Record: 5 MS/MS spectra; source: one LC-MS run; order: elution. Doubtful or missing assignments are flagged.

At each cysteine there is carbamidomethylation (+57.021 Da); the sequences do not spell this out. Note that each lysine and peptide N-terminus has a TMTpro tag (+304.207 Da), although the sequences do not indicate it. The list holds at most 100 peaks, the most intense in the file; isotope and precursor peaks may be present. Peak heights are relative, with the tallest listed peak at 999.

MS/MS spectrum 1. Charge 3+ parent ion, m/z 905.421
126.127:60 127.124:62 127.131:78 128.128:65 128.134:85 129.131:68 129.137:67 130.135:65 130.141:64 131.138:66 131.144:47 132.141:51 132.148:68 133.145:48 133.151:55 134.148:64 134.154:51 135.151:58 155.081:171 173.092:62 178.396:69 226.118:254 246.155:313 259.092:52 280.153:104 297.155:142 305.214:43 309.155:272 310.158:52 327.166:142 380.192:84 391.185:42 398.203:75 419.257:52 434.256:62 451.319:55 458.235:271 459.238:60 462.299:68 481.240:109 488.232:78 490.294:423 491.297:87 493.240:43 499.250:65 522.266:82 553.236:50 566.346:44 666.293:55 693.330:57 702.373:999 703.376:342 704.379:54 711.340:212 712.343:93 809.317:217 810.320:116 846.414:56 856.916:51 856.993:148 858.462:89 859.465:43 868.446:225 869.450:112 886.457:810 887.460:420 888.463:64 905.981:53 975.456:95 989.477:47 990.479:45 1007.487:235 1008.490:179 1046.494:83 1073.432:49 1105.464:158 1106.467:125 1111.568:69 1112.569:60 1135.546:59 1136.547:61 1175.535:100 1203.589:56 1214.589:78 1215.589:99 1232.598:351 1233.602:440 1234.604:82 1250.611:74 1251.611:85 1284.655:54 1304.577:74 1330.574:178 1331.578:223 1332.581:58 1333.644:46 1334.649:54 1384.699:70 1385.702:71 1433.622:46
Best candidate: GGAPDPSPGATATPGAPAQPSS(+79.97)PDAR
Est. probability: 0.75
Lower-ranked matches: GGAPDPSPGATATPGAPAQPS(+79.97)SPDAR 0.15
Same sequence; the site is what is uncertain.
Measured neutral mass: 2713.241 Da
Ion assignments, taking the likeliest candidate: 126.127 (reporter ion); 127.124 (reporter ion); 127.131 (reporter ion); 128.128 (reporter ion); 128.134 (reporter ion); 129.131 (reporter ion); 129.137 (reporter ion); 130.135 (reporter ion); 130.141 (reporter ion); 131.138 (reporter ion); 131.144 (reporter ion); 132.141 (reporter ion); 132.148 (reporter ion); 133.145 (reporter ion); 133.151 (reporter ion); 134.148 (reporter ion); 134.154 (reporter ion); 135.151 (reporter ion); 155.081 (internal PG); 173.092 (internal AT); 226.118 (internal QP); 246.155 (y2); 297.155 (internal PAQ); 305.214 (whole tag); 327.166 (internal PGAT); 398.203 (internal PGATA); 419.257 (b2); 458.235 (y4); 459.238 (y4 13C); 462.299 (a3); 481.240 (internal PAQPS); 490.294 (b3); 491.297 (b3 13C); 499.250 (internal PGATAT); 522.266 (internal PGAPAQ); 553.236 (y10(2+)); 702.373 (b5); 703.376 (b5 13C); 704.379 (b5 13C2); 711.340 (y7-H3PO4); 712.343 (y7-H3PO4 13C); 809.317 (y7); 810.320 (y7 13C); 858.462 (a7); 859.465 (a7 13C); 868.446 (b7-H2O); 869.450 (b7-H2O 13C); 886.457 (b7); 887.460 (b7 13C); 888.463 (b7 13C2); 1007.487 (y10-H3PO4); 1008.490 (y10-H3PO4 13C); 1105.464 (y10); 1106.467 (y10 13C); 1111.568 (b10); 1112.569 (b10 13C); 1135.546 (y12-H3PO4); 1136.547 (y12-H3PO4 13C); 1232.598 (y13-H3PO4); 1233.602 (y13-H3PO4 13C); 1234.604 (y13-H3PO4 13C2); 1330.574 (y13); 1331.578 (y13 13C); 1332.581 (y13 13C2); 1333.644 (y14-H3PO4); 1334.649 (y14-H3PO4 13C); 1384.699 (b13); 1385.702 (b13 13C)

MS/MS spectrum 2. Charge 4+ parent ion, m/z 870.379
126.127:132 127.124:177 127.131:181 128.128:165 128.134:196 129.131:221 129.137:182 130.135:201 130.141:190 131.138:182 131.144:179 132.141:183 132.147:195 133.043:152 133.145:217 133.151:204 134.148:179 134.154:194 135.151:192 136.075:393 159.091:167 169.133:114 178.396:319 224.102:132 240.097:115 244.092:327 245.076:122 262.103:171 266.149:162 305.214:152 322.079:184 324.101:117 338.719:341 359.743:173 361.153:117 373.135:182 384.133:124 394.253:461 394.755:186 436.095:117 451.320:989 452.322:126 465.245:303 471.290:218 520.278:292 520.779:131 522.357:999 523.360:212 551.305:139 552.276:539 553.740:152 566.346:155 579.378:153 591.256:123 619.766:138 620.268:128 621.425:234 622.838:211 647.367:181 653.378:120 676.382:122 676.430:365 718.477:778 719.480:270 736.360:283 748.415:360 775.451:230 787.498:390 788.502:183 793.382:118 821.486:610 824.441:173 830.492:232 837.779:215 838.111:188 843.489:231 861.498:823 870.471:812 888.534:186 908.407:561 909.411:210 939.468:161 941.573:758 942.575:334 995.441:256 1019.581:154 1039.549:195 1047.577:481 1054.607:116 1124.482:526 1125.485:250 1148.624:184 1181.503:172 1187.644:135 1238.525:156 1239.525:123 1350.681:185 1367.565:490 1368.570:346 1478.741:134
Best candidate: CSPSGDSEGGEYCSILDCCPGS(+79.97)PVAK picked at isotope +1
Est. probability: 0.99
Modified residues: phosphorylation on S22; Chemical formula: C127[13C]14H224N33[15N]4O54PS4; Measured neutral mass: 3477.487 Da (M+1 peak)
Ion assignments: 126.127 (reporter ion); 127.124 (reporter ion); 127.131 (reporter ion); 128.128 (reporter ion); 128.134 (reporter ion); 129.131 (reporter ion); 129.137 (reporter ion); 130.135 (reporter ion); 130.141 (reporter ion); 131.138 (reporter ion); 131.144 (reporter ion); 132.141 (reporter ion); 132.147 (reporter ion); 133.043 (Imm-C(cam)); 133.145 (reporter ion); 133.151 (reporter ion); 134.148 (reporter ion); 134.154 (reporter ion); 135.151 (reporter ion); 136.075 (Imm-Y); 244.092 (internal EGG); 305.214 (whole tag); 322.079 (internal PGS(+79.97)); 324.101 (internal YC); 359.743 (y4(2+)); 361.153 (internal CSI); 373.135 (internal EGGE); 394.253 (y5-H3PO4(2+)); 394.755 (y5-H3PO4(2+) 13C); 436.095 (internal DCC); 451.320 (y1); 452.322 (y1 13C); 465.245 (b1); 471.290 (y7-H3PO4(2+)); 520.278 (y7(2+)); 520.779 (y7(2+) 13C); 522.357 (y2); 523.360 (y2 13C); 551.305 (y8-H3PO4(2+)); 552.276 (b2); 621.425 (y3); 718.477 (y4); 719.480 (y4 13C); 736.360 (b4); 787.498 (y5-H3PO4); 788.502 (y5-H3PO4 13C); 793.382 (b5); 908.407 (b6); 909.411 (b6 13C); 941.573 (y7-H3PO4); 942.575 (y7-H3PO4 13C); 995.441 (b7); 1039.549 (y7); 1124.482 (b8); 1125.485 (b8 13C); 1181.503 (b9); 1238.525 (b10); 1239.525 (b10 13C); 1367.565 (b11); 1368.570 (b11 13C)

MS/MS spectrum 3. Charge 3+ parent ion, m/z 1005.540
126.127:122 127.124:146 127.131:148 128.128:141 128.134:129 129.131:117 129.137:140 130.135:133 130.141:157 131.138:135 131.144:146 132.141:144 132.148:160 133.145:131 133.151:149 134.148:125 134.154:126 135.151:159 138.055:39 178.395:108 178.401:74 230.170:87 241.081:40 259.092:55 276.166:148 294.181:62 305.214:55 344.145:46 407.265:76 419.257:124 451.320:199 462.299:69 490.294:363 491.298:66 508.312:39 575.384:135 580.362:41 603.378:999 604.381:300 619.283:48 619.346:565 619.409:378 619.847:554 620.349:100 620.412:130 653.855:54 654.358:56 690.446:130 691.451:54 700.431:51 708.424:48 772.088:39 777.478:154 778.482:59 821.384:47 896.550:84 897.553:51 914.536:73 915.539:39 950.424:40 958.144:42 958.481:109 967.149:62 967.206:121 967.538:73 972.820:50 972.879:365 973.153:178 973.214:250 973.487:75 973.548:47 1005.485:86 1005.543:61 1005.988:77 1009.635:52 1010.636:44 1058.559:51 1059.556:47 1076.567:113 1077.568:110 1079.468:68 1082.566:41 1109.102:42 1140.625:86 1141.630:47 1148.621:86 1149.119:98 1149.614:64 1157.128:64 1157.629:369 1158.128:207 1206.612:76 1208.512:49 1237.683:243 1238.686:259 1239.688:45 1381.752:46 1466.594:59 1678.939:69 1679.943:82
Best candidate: NALPPVLTTVNGQS(+79.97)PPEHSAPAK picked at isotope +1
Est. probability: 0.95
Modified residues: phosphorylation on S14; Chemical formula: C118[13C]14H216N31[15N]4O42P; Measured neutral mass: 3013.598 Da (M+1 peak)
Ion assignments: 126.127 (reporter ion); 127.124 (reporter ion); 127.131 (reporter ion); 128.128 (reporter ion); 128.134 (reporter ion); 129.131 (reporter ion); 129.137 (reporter ion); 130.135 (reporter ion); 130.141 (reporter ion); 131.138 (reporter ion); 131.144 (reporter ion); 132.141 (reporter ion); 132.148 (reporter ion); 133.145 (reporter ion); 133.151 (reporter ion); 134.148 (reporter ion); 134.154 (reporter ion); 135.151 (reporter ion); 294.181 (internal PPV); 305.214 (whole tag); 407.265 (internal LPPV); 419.257 (b1); 451.320 (y1); 462.299 (a2); 490.294 (b2); 491.298 (b2 13C); 508.312 (internal PPVLT); 575.384 (a3); 603.378 (b3); 604.381 (b3 13C); 619.283 (internal PPEHSA); 619.346 (y9(2+)); 619.409 (y3); 619.847 (y9(2+) 13C); 620.349 (y9(2+) 13C2); 620.412 (y3 13C); 653.855 (y10-H3PO4(2+)); 654.358 (y10-H3PO4(2+) 13C); 690.446 (y4); 691.451 (y4 13C); 700.431 (b4); 777.478 (y5); 778.482 (y5 13C); 896.550 (b6); 897.553 (b6 13C); 914.536 (y6); 915.539 (y6 13C); 1009.635 (b7); 1010.636 (b7 13C); 1140.625 (y8); 1141.630 (y8 13C); 1157.128 (y20-H3PO4(2+)); 1157.629 (y20-H3PO4(2+) 13C); 1158.128 (y20-H3PO4(2+) 13C2); 1237.683 (y9); 1238.686 (y9 13C); 1239.688 (y9 13C2); 1678.939 (b14-H3PO4); 1679.943 (b14-H3PO4 13C)

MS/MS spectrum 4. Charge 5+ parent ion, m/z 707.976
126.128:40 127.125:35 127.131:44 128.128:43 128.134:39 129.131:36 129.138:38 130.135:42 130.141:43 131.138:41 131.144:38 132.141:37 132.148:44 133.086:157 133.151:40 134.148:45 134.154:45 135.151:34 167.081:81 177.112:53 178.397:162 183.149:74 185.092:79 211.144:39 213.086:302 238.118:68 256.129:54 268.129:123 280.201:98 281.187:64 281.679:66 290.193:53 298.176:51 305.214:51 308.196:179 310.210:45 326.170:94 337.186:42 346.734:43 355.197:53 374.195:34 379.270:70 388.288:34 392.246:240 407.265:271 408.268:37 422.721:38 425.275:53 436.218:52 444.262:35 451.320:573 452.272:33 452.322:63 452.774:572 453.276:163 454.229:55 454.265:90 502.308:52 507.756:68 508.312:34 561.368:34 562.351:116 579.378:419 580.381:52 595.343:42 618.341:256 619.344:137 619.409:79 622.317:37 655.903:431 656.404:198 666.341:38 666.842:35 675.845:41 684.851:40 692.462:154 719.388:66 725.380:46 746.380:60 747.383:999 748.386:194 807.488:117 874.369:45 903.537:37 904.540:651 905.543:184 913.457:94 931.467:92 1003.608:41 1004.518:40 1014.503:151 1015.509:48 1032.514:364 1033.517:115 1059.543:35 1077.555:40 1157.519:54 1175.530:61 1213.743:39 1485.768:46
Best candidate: SPEEPSTPGTVVSS(+79.97)PSISTPPIVPDIQK picked at isotope +1
Est. probability: 0.35
Lower-ranked matches: SPEEPSTPGTVVSSPSIS(+79.97)TPPIVPDIQK picked at isotope +1 0.25; SPEEPSTPGTVVSSPSIST(+79.97)PPIVPDIQK picked at isotope +1 0.20; SPEEPSTPGTVVS(+79.97)SPSISTPPIVPDIQK picked at isotope +1 0.10
Same sequence; the site is what is uncertain.
Measured neutral mass: 3534.844 Da (M+1 peak)
Ion assignments, taking the likeliest candidate: 126.128 (reporter ion); 127.125 (reporter ion); 127.131 (reporter ion); 128.128 (reporter ion); 128.134 (reporter ion); 129.131 (reporter ion); 129.138 (reporter ion); 130.135 (reporter ion); 130.141 (reporter ion); 131.138 (reporter ion); 131.144 (reporter ion); 132.141 (reporter ion); 132.148 (reporter ion); 133.151 (reporter ion); 134.148 (reporter ion); 134.154 (reporter ion); 135.151 (reporter ion); 167.081 (internal PS-H2O); 183.149 (internal PI-CO); 185.092 (internal PS); 211.144 (internal PI); 213.086 (internal PD); 238.118 (internal TPG-H2O); 256.129 (internal TPG); 281.679 (y2-NH3(2+)); 290.193 (y2(2+)); 298.176 (internal PSI); 305.214 (whole tag); 308.196 (internal PPI); 310.210 (internal PIV); 326.170 (internal PDI); 346.734 (y3(2+)); 355.197 (internal PGTV); 392.246 (b1); 407.265 (internal PPIV); 408.268 (internal PPIV 13C); 444.262 (y5-NH3(2+)); 451.320 (y1); 452.322 (y1 13C); 452.774 (y5(2+)); 453.276 (y5(2+) 13C); 454.229 (internal PDIQ); 454.265 (internal PGTVV); 502.308 (y6(2+)); 561.368 (y2-H2O); 562.351 (y2-NH3); 579.378 (y2); 580.381 (y2 13C); 618.341 (b3); 619.344 (internal PPIVPD); 655.903 (y9(2+)); 656.404 (y9(2+) 13C); 692.462 (y3); 719.388 (a4); 747.383 (b4); 748.386 (b4 13C); 807.488 (y4); 904.540 (y5); 905.543 (y5 13C); 913.457 (b6-H2O); 931.467 (b6); 1003.608 (y6); 1004.518 (a7); 1014.503 (b7-H2O); 1015.509 (b7-H2O 13C); 1032.514 (b7); 1033.517 (b7 13C); 1213.743 (y8); 1485.768 (b12)

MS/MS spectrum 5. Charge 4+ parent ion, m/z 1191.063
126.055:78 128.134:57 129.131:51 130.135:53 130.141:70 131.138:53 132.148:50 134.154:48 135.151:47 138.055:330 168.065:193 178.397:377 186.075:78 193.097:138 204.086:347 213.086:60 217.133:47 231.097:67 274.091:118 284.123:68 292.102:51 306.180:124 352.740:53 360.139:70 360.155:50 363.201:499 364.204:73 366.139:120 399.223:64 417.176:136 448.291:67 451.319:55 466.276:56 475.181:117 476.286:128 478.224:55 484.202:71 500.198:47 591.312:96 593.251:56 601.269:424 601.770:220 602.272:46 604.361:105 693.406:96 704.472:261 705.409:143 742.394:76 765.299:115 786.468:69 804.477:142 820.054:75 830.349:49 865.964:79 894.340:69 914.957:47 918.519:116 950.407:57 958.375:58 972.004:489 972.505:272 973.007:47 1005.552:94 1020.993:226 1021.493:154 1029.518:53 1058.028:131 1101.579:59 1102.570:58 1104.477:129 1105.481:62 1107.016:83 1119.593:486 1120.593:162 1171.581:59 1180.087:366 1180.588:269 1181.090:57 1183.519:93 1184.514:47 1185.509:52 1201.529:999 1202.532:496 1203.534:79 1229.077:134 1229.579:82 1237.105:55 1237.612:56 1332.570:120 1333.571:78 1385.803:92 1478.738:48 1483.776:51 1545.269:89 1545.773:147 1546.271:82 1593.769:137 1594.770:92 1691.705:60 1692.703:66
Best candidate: DLATVNSNPFDDPDAAELNPFGDPDSEEPITETAS(+79.97)PRK picked at isotope +1
Est. probability: 0.80
Lower-ranked matches: DLATVNSNPFDDPDAAELNPFGDPDSEEPITET(+79.97)ASPRK picked at isotope +1 0.15
Same sequence; the site is what is uncertain.
Measured neutral mass: 4760.223 Da (M+1 peak)
Ion assignments, taking the likeliest candidate: 128.134 (reporter ion); 129.131 (reporter ion); 130.135 (reporter ion); 130.141 (reporter ion); 131.138 (reporter ion); 132.148 (reporter ion); 134.154 (reporter ion); 135.151 (reporter ion); 284.123 (internal PDA); 352.740 (y3(2+)); 360.155 (internal PFD); 417.176 (internal PFGD); 451.319 (y1); 475.181 (internal PFDD); 484.202 (internal PDAAE); 604.361 (b3); 693.406 (y10-H3PO4(2+)); 704.472 (y3); 705.409 (b4); 742.394 (y10(2+)); 786.468 (b5-H2O); 804.477 (b5); 865.964 (y13-H3PO4(2+)); 914.957 (y13(2+)); 918.519 (b6); 972.004 (y15-H3PO4(2+)); 972.505 (y15-H3PO4(2+) 13C); 973.007 (y15-H3PO4(2+) 13C2); 1005.552 (b7); 1020.993 (y15(2+)); 1021.493 (y15(2+) 13C); 1029.518 (y16-H3PO4(2+)); 1058.028 (y17-H3PO4(2+)); 1101.579 (b8-H2O); 1107.016 (y17(2+)); 1119.593 (b8); 1120.593 (b8 13C); 1180.087 (y19-H3PO4(2+)); 1180.588 (y19-H3PO4(2+) 13C); 1181.090 (y19-H3PO4(2+) 13C2); 1229.077 (y19(2+)); 1229.579 (y19(2+) 13C); 1237.105 (y20-H3PO4(2+)); 1237.612 (y20-H3PO4(2+) 13C); 1385.803 (y10-H3PO4); 1478.738 (b11); 1483.776 (y10); 1593.769 (b12); 1594.770 (b12 13C)

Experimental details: Origin (species): Homo sapiens. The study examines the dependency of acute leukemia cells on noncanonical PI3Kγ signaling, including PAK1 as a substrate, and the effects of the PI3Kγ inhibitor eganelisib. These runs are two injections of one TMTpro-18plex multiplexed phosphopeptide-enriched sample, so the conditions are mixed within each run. Urea lysis, reduction/alkylation, LysC/trypsin digestion, TMTpro-18plex labelling, Fe-NTA phosphopeptide enrichment (mini-phos), StageTip desalting; nanoLC on Accucore C18 column, Orbitrap Fusion Lumos with FAIMSpro, high-resolution MS2. The sample: extract: phosphopeptide enrichment (Fe-NTA). Cleavage enzyme: trypsin. Acquisition: HCD on Orbitrap Fusion Lumos.